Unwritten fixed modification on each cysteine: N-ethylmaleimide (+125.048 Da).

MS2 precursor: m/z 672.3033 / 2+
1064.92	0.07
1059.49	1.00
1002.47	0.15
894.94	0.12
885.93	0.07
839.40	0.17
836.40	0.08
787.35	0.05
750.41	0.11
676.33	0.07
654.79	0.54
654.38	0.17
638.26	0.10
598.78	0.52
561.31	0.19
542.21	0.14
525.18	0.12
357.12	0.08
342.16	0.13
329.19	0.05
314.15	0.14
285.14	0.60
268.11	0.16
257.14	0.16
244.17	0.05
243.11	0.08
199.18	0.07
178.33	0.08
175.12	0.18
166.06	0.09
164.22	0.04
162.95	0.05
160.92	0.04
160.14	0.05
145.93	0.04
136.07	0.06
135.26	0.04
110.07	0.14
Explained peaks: {"110.07": "imm(H)", "136.07": "imm(Y)", "175.12": "y1", "257.14": "a2", "285.14": "b2", "342.16": "b3", "561.31": "y5", "598.78": "y10²⁺", "676.33": "y6", "839.40": "y7", "1002.47": "y8", "1059.49": "y9"}
Peptide call: FHGYYDGTIDR (near certain)
Formula: C61H82N16O19; Share of listed intensity explained: 56%; Bond coverage: 7 of 10; Neutral mass: 1342.592 Da

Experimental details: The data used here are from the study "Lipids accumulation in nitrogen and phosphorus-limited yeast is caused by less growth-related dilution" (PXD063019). Species listed for the study: Yarrowia lipolytica and Rhodotorula toruloides. Conditions of this sample: strain: IFO0880; material: cells; method: label-free data-dependent acquisition, Orbitrap Fusion Lumos. Digestion enzyme: trypsin. For these spectra the fragmentation method was HCD.